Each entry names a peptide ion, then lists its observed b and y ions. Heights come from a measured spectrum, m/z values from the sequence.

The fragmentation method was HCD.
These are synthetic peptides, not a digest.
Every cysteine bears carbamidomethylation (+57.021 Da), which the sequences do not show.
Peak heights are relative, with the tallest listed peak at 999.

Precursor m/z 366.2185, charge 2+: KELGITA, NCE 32
191.103 999 y2
258.145 360 b2
321.695 20 b6²⁺
371.229 300 b3
428.250 649 b4
541.334 819 b5
642.382 90 b6

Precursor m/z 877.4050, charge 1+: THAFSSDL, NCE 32
132.102 20 y1
239.114 919 b2
247.129 60 y2
310.151 999 b3
421.193 40 y4
457.219 210 b4
544.251 100 b5
639.298 40 y6
746.310 120 b7
776.357 50 y7

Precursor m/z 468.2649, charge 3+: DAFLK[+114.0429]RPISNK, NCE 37
147.113 929 y1
187.071 909 b2
261.156 699 y2
334.140 310 b3
348.188 919 y3
357.716 200 y6²⁺
461.272 170 y4
478.785 669 y7²⁺
535.327 999 y8²⁺
558.325 609 y5
608.862 609 y9²⁺
644.380 50 y10²⁺
714.426 559 y6
956.564 769 y7
1069.648 160 y8

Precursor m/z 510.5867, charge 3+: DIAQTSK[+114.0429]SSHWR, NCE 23
229.118 160 b2
300.155 40 b3
361.198 10 y2
428.214 10 b4
501.249 60 y7²⁺
551.773 180 y8²⁺
615.802 160 y9²⁺
616.294 100 b6
651.321 999 y10²⁺
672.321 20 y5

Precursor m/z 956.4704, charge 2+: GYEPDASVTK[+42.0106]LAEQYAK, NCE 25
147.113 40 y1
218.150 50 y2
221.092 190 b2
350.135 70 b3
381.213 50 y3
509.272 60 y4
633.251 80 b6
638.314 100 y5
709.352 180 y6
720.284 50 b7
781.907 999 y14²⁺
819.352 60 b8
822.436 150 y7
846.428 60 y15²⁺
992.541 100 y8
1090.505 30 b10
1093.589 300 y9
1192.657 120 y10
1203.589 20 b11
1274.626 30 b12
1279.689 180 y11
1350.726 60 y12
1465.753 30 y13
1562.806 180 y14

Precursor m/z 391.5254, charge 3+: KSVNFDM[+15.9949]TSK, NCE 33
147.113 956 y1
216.134 434 b2
234.145 999 y2
315.203 348 b3
335.193 695 y3
429.246 261 b4
479.221 87 y8²⁺
482.228 478 y4
576.314 217 b5
597.255 434 y5
691.341 174 b6

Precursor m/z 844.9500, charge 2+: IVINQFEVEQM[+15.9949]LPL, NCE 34
213.160 120 b2
229.155 999 y2
326.244 20 b3
342.239 40 y3
440.287 20 b4
489.274 10 y4
568.345 40 b5
715.414 40 b6
844.456 70 b7
845.444 30 y7
943.525 40 b8
1072.567 30 b9
1200.626 20 b10
1347.661 10 b11

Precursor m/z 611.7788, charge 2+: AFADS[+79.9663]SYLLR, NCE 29
175.119 440 y1
219.113 999 b2
288.203 290 y2
401.287 220 y3
502.726 150 y8²⁺
564.350 190 y4
576.260 170 y9²⁺
651.382 190 y5
818.381 240 y6
933.408 240 y7
1004.445 759 y8

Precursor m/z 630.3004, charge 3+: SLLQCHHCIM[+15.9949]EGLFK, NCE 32
147.113 300 y1
201.123 759 b2
294.181 400 y2
314.207 80 b3
464.287 180 y4
518.726 40 b8²⁺
575.268 20 b9²⁺
575.773 120 y9²⁺
593.329 60 y5
644.302 260 y10²⁺
648.786 100 b10²⁺
713.307 80 b11²⁺
724.318 380 y11²⁺
740.365 120 y6
741.818 320 b12²⁺
788.347 220 y12²⁺
798.360 20 b13²⁺
844.889 999 y13²⁺
853.449 60 y7
876.414 40 b7
1013.479 180 y8
1150.538 160 y9

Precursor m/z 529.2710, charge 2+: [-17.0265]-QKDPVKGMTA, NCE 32
191.103 519 y2
240.134 559 b2
355.161 999 b3
484.747 160 b9²⁺
507.260 420 y5
551.282 290 b5
703.381 749 y7
818.408 180 y8
867.439 440 b8
968.487 80 b9

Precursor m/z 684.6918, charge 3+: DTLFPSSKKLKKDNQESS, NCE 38
106.050 136 y1
193.082 212 y2
217.082 999 b2
322.124 15 y3
330.166 288 b3
450.183 30 y4
477.234 30 b4
564.226 30 y5
588.815 15 y10²⁺
652.862 30 y11²⁺
696.378 76 y12²⁺
739.894 121 y13²⁺
788.420 651 y14²⁺
807.348 151 y7
861.955 212 y15²⁺
918.497 45 y16²⁺
935.443 121 y8
1048.527 121 y9
1176.622 76 y10

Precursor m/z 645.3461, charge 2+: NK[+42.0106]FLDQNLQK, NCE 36
147.113 100 y1
275.171 150 y2
285.156 999 b2
388.255 150 y3
432.224 260 b3
502.298 150 y4
545.308 20 b4
572.293 20 b9²⁺
630.357 150 y5
660.335 20 b5
745.384 290 y6
788.394 20 b6
858.468 280 y7
1005.536 360 y8
1015.521 90 b8

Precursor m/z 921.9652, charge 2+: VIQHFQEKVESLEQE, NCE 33
148.060 500 y1
213.160 586 b2
276.119 934 y2
341.218 521 b3
405.162 239 y3
441.727 22 b7²⁺
478.277 869 b4
505.775 65 b8²⁺
555.309 152 b9²⁺
619.830 174 b10²⁺
625.346 847 b5
663.346 239 b11²⁺
683.330 43 y11²⁺
719.888 109 b12²⁺
751.860 130 y12²⁺
753.404 673 b6
784.409 130 b13²⁺
848.439 152 b14²⁺
882.447 999 b7
961.484 217 y8
1010.542 369 b8
1090.526 152 y9
1109.610 239 b9
1218.585 130 y10
1238.653 369 b10
1325.685 152 b11
1365.653 130 y11
1438.769 130 b12
1502.712 130 y12
1567.812 174 b13